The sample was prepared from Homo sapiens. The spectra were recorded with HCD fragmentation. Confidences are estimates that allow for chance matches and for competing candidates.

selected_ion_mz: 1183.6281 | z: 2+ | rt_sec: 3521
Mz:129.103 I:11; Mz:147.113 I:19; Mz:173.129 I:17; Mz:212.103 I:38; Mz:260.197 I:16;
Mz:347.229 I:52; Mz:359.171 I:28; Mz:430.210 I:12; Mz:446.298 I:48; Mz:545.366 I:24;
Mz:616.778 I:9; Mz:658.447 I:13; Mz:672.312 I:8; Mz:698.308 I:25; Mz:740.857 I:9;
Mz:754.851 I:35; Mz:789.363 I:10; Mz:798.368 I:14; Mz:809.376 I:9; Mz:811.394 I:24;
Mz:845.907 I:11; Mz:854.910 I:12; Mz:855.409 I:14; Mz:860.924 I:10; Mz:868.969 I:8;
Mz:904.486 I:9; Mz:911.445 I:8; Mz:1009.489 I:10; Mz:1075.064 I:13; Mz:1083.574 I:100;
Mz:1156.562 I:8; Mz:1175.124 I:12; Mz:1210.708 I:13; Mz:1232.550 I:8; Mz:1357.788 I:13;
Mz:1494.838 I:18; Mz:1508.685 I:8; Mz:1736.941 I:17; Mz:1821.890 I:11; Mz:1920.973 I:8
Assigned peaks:
y1 +K: 147.113
y2 +L: 260.197
y3 +S: 347.229
y4 +V: 446.298
y5 +V: 545.366
y6 +L: 658.447
y10: 1210.708
y11 +F: 1357.788
y12 +H: 1494.838
y15 +GGQ: 1736.941
y15^2: 868.969
y16^2 +A: 904.486
y19^2 +PNF: 1083.574
b10: 1009.489
b11 +F: 1156.562
b14^2 +FEY: 798.368
b15^2 +L: 854.910
b16 +L: 1821.890
b16^2: 911.445
b17 +V: 1920.973
y1-H2O: 129.103
y19-NH3^2: 1075.064
b9-NH3: 855.409
b14-H2O^2: 789.363
b15-H2O^2: 845.907
a2: 173.129
p-NH3^2: 1175.124
int(PN): 212.103
int(PNF): 359.171
int(PNFA): 430.210
Candidate: SLPNFAGGQHFFEYLLVVSLK
Match confidence: 0.99
Alternatives: none found
Elemental formula: C114H168N26O29; Calculated monoisotopic mass: 2365.2471 Da; Precursor error: -2.3 ppm; Intensity explained: 80%; Bonds covered: 13 of 20; Observed mass: 2365.242 Da